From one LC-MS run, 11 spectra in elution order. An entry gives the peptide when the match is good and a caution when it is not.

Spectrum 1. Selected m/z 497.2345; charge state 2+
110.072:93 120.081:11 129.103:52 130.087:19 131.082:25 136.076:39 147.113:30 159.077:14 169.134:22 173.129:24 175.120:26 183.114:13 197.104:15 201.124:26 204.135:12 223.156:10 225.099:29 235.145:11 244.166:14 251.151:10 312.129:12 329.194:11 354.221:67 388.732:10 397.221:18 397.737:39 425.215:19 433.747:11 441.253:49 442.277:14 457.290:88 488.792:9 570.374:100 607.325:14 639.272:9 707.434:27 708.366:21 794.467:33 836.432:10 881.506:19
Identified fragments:
m/z 175.120: y1
m/z 639.272: y5
m/z 159.077: b2
m/z 131.082: a2
m/z 136.076: imm(Y)
Matches:
#1 GTPVEN[Deamidated]GYR	30%

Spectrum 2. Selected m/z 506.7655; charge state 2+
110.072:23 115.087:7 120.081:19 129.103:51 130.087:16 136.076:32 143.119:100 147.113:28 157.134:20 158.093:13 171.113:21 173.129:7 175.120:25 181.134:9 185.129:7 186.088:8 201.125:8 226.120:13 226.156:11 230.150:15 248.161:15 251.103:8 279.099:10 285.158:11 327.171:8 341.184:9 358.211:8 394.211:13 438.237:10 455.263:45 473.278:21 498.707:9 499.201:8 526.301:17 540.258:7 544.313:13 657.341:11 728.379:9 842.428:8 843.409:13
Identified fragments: -
Matches: unassigned

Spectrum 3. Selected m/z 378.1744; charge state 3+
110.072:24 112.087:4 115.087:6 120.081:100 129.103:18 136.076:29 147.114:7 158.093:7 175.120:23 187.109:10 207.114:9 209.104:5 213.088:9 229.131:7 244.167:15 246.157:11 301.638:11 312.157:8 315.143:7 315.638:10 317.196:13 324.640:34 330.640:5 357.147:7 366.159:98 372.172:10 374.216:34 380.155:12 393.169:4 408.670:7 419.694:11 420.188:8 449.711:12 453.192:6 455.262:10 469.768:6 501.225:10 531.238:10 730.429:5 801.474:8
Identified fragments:
m/z 175.120: y1
m/z 246.157: y2
m/z 317.196: y3
m/z 374.216: y4
m/z 393.169: y7++
m/z 449.711: y8++
m/z 531.238: y9++
m/z 158.093: y1-NH3
m/z 229.131: y2-NH3
m/z 207.114: a2
m/z 372.172: precursor-H2O+++
m/z 112.087: imm(R-NH3)
m/z 120.081: imm(F)
m/z 136.076: imm(Y)
Matches:
#1 AYLFPEGAAR and a calcium ion in place of two protons (+37.947 Da), position not fixed by the fragments	90%

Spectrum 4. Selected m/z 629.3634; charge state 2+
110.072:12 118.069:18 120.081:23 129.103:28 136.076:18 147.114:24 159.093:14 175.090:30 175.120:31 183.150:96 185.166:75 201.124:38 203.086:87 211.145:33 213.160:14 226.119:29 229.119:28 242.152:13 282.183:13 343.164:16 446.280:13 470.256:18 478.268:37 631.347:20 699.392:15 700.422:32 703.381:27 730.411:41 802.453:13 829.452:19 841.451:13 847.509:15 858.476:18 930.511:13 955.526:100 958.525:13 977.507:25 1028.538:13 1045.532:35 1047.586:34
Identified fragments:
m/z 147.114: y1
m/z 847.509: y7
m/z 1047.586: y9
m/z 211.145: b2
m/z 282.183: b3
m/z 129.103: y1-H2O
m/z 183.150: a2
m/z 120.081: imm(F)
Matches:
#1 PIAEFALQQIK	70%

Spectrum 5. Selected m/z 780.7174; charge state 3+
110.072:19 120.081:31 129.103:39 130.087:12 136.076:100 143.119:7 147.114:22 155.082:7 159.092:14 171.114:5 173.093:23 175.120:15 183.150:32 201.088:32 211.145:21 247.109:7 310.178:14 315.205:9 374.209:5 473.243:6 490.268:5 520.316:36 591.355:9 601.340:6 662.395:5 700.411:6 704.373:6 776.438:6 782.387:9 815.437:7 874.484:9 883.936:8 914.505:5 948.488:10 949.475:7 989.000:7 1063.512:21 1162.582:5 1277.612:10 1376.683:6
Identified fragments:
m/z 147.114: y1
m/z 310.178: y2
m/z 520.316: y4
m/z 591.355: y5
m/z 662.395: y6
m/z 776.438: y7
m/z 948.488: y9
m/z 1063.512: y10
m/z 1162.582: y11
m/z 1277.612: y12
m/z 1376.683: y13
m/z 883.936: y16++
m/z 989.000: y18++
m/z 201.088: b2
m/z 129.103: y1-H2O
m/z 130.087: y1-NH3
m/z 173.093: a2
m/z 183.150: int. PI-CO
m/z 211.145: int. PI
m/z 374.209: int. YPI
m/z 473.243: int. PIFD
m/z 490.268: int. FDKV
m/z 601.340: int. PIFDK
m/z 700.411: int. PIFDKV
m/z 120.081: imm(F)
m/z 136.076: imm(Y)
Matches:
#1 AEYPIFDKVDVN[Deamidated]GDNAAPLYK	95%

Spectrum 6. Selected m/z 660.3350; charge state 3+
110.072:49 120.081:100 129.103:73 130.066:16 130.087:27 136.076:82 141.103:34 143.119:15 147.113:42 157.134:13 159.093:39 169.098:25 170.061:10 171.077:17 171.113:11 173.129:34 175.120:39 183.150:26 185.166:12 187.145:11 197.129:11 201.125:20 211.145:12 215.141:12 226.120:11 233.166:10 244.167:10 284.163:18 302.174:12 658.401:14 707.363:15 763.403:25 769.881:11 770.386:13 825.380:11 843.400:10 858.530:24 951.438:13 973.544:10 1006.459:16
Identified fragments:
m/z 175.120: y1
m/z 707.363: y6
m/z 951.438: y8
m/z 302.174: b3
m/z 171.077: b2-H2O
m/z 284.163: b3-H2O
m/z 226.120: int. PAG
m/z 120.081: imm(F)
m/z 159.093: imm(W)
Matches:
#1 STIIVPAGSAQDEGWAAFR via the M+3 peak	60%

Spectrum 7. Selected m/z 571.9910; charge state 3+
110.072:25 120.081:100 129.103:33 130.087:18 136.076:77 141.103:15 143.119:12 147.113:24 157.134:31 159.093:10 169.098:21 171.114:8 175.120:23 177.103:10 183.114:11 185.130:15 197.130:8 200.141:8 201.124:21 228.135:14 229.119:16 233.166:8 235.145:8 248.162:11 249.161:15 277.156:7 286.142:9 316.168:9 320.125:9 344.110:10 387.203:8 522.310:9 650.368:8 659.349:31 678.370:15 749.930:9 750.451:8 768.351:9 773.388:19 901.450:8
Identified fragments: -
Matches: unidentified

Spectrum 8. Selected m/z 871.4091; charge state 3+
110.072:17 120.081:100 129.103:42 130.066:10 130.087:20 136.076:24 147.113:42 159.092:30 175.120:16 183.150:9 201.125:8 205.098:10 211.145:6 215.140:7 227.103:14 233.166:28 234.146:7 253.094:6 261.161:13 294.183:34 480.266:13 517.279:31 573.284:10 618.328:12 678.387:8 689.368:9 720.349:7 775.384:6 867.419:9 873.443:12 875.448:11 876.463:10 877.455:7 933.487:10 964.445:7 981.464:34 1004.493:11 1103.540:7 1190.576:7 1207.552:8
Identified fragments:
m/z 147.113: y1
m/z 234.146: y2
m/z 517.279: y4
m/z 618.328: y5
m/z 689.368: y6
m/z 875.448: y7
m/z 1004.493: y8
m/z 1190.576: y10
m/z 573.284: b4
m/z 720.349: b5
m/z 867.419: b6
m/z 981.464: b7
m/z 1207.552: b9
m/z 129.103: y1-H2O
m/z 130.087: y1-NH3
m/z 964.445: b7-NH3
m/z 227.103: int. PE
m/z 120.081: imm(F)
m/z 159.092: imm(W)
Matches:
#1 RW[Oxidation]VDFFNPESQSVEWATPWSK	70%

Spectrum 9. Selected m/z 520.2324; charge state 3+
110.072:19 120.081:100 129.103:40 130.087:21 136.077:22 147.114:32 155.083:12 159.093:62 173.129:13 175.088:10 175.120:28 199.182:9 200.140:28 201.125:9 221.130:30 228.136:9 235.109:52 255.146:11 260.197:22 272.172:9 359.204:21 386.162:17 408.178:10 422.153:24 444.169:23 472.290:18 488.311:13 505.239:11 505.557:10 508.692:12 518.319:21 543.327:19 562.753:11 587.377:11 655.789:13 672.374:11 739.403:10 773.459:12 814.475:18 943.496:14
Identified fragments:
m/z 175.120: y1
m/z 272.172: y2
m/z 359.204: y3
m/z 472.290: y4
m/z 543.327: y5
m/z 672.374: y6
m/z 505.239: y9++
m/z 562.753: y10++
m/z 655.789: y11++
m/z 255.146: y2-NH3
m/z 228.136: y4-NH3++
m/z 221.130: a2
m/z 173.129: int. IS-CO
m/z 201.125: int. IS
m/z 120.081: imm(F)
m/z 159.093: imm(W)
Matches:
#1 TFWDALDEAISPR + a calcium ion in place of two protons (+37.947 Da) (site open)	90%

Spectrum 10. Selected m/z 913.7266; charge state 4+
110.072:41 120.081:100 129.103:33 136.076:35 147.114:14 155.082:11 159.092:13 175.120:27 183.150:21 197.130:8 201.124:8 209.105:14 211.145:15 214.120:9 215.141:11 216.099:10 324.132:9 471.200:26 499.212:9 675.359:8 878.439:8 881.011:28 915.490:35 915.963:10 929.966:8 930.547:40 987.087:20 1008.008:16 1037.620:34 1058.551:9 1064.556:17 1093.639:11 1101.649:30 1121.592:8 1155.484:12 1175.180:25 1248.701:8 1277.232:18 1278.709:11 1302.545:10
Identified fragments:
m/z 175.120: y1
m/z 675.359: y11++
m/z 881.011: y15++
m/z 930.547: y16++
m/z 987.087: y17++
m/z 1037.620: y18++
m/z 1101.649: y19++
m/z 1175.180: y20++
m/z 1248.701: y21++
m/z 1277.232: y22++
m/z 209.105: b2
m/z 324.132: b3
m/z 471.200: b4
m/z 499.212: b10++
m/z 1155.484: b12
m/z 1302.545: b13
m/z 155.082: int. PG
m/z 197.130: int. TI-H2O
m/z 215.141: int. TI
m/z 216.099: int. GTG
m/z 110.072: imm(H)
m/z 120.081: imm(F)
m/z 136.076: imm(Y)
Matches:
#1 HADFPGSNNGTGFFQTIVGLKIRDLYEQIVASR via the M+1 peak	90%

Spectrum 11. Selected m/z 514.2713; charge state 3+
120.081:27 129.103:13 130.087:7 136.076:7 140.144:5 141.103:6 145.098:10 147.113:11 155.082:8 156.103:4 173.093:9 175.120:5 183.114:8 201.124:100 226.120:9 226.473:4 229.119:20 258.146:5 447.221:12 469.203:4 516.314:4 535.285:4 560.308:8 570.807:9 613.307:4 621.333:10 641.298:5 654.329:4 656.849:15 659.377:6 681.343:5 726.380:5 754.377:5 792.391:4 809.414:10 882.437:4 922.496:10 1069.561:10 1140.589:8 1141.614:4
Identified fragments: -
Matches: no reliable match

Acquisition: The enzyme used for digestion was trypsin. Fragmented by HCD.